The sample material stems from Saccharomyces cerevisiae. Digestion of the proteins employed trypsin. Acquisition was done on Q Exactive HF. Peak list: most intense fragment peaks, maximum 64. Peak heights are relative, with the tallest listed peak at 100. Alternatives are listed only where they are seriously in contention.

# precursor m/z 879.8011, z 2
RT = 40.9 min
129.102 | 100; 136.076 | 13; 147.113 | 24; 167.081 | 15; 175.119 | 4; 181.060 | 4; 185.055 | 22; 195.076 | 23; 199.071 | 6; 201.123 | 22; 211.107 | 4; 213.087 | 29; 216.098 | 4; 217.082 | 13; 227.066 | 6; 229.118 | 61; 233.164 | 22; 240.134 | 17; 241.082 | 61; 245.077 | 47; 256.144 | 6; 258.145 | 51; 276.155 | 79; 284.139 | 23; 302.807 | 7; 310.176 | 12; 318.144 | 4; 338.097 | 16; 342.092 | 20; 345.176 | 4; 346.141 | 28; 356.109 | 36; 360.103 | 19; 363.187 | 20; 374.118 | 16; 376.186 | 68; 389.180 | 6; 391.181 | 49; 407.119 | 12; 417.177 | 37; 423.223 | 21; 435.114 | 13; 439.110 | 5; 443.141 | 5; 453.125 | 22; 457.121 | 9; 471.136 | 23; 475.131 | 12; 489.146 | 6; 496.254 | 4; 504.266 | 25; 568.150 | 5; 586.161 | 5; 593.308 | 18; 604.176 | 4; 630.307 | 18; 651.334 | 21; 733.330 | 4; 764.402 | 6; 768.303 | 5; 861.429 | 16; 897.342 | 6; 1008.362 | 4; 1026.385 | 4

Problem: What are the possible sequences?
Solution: EEDDEDEEDDDFKE
Estimated probability: 98%

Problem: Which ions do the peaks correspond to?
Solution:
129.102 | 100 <?>; 136.076 | 13 <?>; 147.113 | 24 <?>; 167.081 | 15 <?>; 175.119 | 4 <?>; 181.060 | 4 <?>; 185.055 | 22 <?>; 195.076 | 23 <?>; 199.071 | 6 <?>; 201.123 | 22 <?>; 211.107 | 4 <?>; 213.087 | 29 <?>; 216.098 | 4 <?>; 217.082 | 13 <?>; 227.066 | 6 <?>; 229.118 | 61 <?>; 233.164 | 22 <?>; 240.134 | 17 <?>; 241.082 | 61 <b2-H2O>; 245.077 | 47 <?>; 256.144 | 6 <?>; 258.145 | 51 <y2-H2O>; 276.155 | 79 <y2>; 284.139 | 23 <?>; 302.807 | 7 <?>; 310.176 | 12 <?>; 318.144 | 4 <?>; 338.097 | 16 <?>; 342.092 | 20 <int. EDD-H2O>; 345.176 | 4 <?>; 346.141 | 28 <?>; 356.109 | 36 <b3-H2O>; 360.103 | 19 <int. EDD>; 363.187 | 20 <?>; 374.118 | 16 <b3>; 376.186 | 68 <?>; 389.180 | 6 <?>; 391.181 | 49 <?>; 407.119 | 12 <?>; 417.177 | 37 <?>; 423.223 | 21 <y3>; 435.114 | 13 <?>; 439.110 | 5 <?>; 443.141 | 5 <?>; 453.125 | 22 <?>; 457.121 | 9 <?>; 471.136 | 23 <b4-H2O>; 475.131 | 12 <int. DDED>; 489.146 | 6 <b4>; 496.254 | 4 <?>; 504.266 | 25 <?>; 568.150 | 5 <?>; 586.161 | 5 <?>; 593.308 | 18 <?>; 604.176 | 4 <?>; 630.307 | 18 <?>; 651.334 | 21 <?>; 733.330 | 4 <?>; 764.402 | 6 <?>; 768.303 | 5 <y6>; 861.429 | 16 <?>; 897.342 | 6 <y7>; 1008.362 | 4 <?>; 1026.385 | 4 <y8>